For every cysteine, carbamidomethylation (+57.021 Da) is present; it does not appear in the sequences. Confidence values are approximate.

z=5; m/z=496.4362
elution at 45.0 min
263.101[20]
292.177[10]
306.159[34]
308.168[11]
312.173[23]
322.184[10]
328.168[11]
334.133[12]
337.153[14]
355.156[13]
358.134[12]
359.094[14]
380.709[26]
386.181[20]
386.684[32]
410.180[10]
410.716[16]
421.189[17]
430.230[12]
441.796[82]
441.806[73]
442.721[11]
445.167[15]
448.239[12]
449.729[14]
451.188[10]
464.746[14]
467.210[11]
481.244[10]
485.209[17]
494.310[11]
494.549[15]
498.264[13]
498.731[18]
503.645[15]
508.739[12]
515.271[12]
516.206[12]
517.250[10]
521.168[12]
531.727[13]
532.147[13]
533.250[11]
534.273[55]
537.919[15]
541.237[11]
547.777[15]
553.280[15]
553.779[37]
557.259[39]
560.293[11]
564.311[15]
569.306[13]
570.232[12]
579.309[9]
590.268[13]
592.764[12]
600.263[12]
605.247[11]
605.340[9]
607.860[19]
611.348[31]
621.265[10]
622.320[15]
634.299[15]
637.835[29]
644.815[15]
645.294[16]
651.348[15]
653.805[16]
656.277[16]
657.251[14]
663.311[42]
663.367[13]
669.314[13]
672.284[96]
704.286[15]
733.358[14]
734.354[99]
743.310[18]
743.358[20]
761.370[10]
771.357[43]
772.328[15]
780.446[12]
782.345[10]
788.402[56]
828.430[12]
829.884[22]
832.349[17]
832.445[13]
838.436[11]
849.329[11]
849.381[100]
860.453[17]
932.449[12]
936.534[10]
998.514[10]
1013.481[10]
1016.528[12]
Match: GHLETIHAYTNDQNLVDNMHR
Certainty: strong
Formula: C104H160N34O35S; Theoretical neutral mass: 2477.1506 Da; Share of listed intensity explained: 18%; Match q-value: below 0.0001; Observed mass: 2477.145 Da; Order not shown by the fragments: G1-L3, E4-I6, Y9-N14, N18-M19, H20-R21
Peak labels:
y2: 312.173
y4: 557.259
y5: 672.284
y6: 771.357
y6(2+): 386.181
y7(2+): 442.721
b3: 308.168
b6: 651.348
b7: 788.402
b8(2+): 430.230
y11-18(2+): 669.314
b10-18(2+): 553.280

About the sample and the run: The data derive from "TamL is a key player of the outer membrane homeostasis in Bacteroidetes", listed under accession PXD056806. Species: Flavobacterium johnsoniae. Experimental condition: medium: CYE medium. Enzyme used for proteolysis: trypsin. The mass spectrometer used for acquisition was timsTOF Pro.